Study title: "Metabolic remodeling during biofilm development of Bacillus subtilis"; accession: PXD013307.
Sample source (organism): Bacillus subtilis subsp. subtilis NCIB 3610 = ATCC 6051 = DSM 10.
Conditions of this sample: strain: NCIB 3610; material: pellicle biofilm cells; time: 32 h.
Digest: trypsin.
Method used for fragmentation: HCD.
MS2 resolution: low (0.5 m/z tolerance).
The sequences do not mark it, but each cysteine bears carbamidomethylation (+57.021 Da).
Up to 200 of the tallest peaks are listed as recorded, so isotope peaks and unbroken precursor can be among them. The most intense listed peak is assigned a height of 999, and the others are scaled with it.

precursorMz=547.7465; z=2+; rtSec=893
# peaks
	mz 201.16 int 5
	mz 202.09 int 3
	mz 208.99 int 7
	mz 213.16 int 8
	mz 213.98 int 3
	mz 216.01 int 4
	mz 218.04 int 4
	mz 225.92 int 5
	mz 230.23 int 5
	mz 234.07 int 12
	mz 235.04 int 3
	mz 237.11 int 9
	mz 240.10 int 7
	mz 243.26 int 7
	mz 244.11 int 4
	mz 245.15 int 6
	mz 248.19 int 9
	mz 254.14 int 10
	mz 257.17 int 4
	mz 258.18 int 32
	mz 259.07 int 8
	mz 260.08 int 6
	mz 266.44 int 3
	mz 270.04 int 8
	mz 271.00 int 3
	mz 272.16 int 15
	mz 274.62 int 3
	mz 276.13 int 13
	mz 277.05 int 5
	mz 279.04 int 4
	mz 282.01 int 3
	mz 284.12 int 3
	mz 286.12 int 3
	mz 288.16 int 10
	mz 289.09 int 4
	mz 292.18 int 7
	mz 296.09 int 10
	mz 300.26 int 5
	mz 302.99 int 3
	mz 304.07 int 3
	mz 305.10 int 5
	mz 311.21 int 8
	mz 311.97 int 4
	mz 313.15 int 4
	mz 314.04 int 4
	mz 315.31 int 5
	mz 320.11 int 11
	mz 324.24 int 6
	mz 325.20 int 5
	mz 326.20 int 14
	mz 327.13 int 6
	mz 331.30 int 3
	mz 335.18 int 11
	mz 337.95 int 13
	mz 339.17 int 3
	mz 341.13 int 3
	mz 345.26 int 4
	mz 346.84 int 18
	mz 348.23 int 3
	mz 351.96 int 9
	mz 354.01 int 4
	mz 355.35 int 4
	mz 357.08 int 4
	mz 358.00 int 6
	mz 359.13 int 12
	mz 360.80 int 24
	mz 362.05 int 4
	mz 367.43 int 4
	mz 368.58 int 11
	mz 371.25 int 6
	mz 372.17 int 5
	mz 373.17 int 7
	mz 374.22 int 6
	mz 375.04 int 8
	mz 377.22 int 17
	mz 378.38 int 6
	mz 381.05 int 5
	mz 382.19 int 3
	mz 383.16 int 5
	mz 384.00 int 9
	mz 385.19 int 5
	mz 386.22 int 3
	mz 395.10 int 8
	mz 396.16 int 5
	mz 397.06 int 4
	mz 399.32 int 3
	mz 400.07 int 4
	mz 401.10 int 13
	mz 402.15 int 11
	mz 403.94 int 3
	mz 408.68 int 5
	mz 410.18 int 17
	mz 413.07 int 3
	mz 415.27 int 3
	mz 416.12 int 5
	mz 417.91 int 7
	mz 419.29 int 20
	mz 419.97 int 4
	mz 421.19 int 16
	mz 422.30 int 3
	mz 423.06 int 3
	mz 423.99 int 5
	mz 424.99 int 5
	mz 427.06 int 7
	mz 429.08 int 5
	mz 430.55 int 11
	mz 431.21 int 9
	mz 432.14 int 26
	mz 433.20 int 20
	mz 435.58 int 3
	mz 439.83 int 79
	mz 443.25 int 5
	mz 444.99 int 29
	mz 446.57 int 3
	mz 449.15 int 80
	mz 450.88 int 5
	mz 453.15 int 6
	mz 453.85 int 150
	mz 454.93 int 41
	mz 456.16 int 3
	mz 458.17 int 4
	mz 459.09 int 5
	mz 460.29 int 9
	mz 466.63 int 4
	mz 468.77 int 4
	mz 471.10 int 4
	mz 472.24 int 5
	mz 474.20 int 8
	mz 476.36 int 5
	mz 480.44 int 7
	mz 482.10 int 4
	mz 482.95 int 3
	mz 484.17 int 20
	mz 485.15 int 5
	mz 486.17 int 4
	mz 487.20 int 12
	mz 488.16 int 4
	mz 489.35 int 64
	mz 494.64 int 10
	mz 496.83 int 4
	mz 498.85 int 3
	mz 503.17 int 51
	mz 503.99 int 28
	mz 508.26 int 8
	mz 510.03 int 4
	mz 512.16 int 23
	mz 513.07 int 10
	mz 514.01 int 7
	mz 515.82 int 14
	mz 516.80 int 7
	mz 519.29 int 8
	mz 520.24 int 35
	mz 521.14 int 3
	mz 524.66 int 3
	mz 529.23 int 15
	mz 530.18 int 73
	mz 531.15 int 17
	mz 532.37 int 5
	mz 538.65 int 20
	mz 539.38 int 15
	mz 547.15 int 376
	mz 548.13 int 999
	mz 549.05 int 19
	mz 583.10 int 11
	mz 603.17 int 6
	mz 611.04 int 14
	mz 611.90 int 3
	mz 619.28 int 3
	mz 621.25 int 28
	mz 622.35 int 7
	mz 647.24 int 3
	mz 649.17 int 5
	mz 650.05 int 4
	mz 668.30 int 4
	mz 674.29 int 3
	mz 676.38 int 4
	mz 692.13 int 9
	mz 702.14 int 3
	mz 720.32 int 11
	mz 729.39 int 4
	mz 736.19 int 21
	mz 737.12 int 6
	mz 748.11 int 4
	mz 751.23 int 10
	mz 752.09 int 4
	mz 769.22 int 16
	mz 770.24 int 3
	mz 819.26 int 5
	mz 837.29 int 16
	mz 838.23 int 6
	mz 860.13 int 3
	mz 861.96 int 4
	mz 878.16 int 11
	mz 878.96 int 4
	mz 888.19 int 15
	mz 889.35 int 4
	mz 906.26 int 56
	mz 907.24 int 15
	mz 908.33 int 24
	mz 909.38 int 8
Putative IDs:
1) GEATDHGTHVA - near certain
PTMs: none | Formula: C44H67N15O18 | Error: -0.4 ppm | Matched intensity: 17% | Protein: Minor extracellular protease Vpr (vpr, P29141) | Organism: Bacillus subtilis
Fragment ions:
326.20 → y3+
484.17 → y5+
621.25 → y6+
736.19 → y7+
837.29 → y8+
419.29 → y8++
908.33 → y9+
258.18 → b3+
359.13 → b4+
474.20 → b5+
611.04 → b6+
769.22 → b8+
906.26 → b9+
453.85 → b9++
503.17 → b10++
751.23 → b8-H2O+
888.19 → b9-H2O+
538.65 → p-H2O++
485.15 → y5+ M+1
611.90 → b6+ M+1
622.35 → y6+ M+1
737.12 → y7+ M+1
752.09 → b8-H2O+ M+1
770.24 → b8+ M+1
838.23 → y8+ M+1
889.35 → b9-H2O+ M+1
907.24 → b9+ M+1
909.38 → y9+ M+1